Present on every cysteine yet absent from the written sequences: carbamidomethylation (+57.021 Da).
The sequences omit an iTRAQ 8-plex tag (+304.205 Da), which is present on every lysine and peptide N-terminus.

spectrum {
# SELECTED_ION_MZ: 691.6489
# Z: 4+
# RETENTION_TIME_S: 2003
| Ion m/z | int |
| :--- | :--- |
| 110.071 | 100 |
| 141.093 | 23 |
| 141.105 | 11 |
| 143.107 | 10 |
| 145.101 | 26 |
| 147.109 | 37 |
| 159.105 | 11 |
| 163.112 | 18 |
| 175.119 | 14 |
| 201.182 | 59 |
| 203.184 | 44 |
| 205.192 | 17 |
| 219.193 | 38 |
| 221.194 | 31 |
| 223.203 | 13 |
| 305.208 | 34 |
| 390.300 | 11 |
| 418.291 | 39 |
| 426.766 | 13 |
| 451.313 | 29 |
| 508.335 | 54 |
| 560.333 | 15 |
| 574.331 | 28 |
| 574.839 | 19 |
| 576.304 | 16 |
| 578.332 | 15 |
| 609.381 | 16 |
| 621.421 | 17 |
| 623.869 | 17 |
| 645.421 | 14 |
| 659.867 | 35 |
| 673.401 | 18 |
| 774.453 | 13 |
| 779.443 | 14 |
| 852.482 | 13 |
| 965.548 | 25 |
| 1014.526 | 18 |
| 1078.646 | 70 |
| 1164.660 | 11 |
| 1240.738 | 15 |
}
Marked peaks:
451.313 → y1 +K
508.335 → y2 +G
621.421 → y3 +I
426.766 → b2²⁺ +KD
574.331 → b5²⁺ +GTH
623.869 → b6²⁺ +V
673.401 → b7²⁺ +V
779.443 → b9-H2O²⁺
110.071 → imm. H
305.208 → cleaved tag
Proposed sequence: KDGTHVVETLDTTHIGK [highly likely, 90%]
Formula: C100[13C]21H203N32[15N]3O37 | Calculated monoisotopic mass: 2762.5695 Da | Precursor mass error: -1.1 ppm | Matched intensity: 32% | Cleavages seen: 7 of 16 | Neutral mass: 2762.566 Da | Residues whose order the peaks leave open: K1-D2, G3-H5, E8-H14

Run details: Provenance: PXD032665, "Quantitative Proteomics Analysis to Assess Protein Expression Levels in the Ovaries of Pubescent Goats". Organism of origin: Capra hircus. The sample: strain: Anhui white goat; material: ovary; itraq mix: prepubertal and pubertal ovaries. enzyme=trypsin. Mass spectrometer: Q Exactive HF.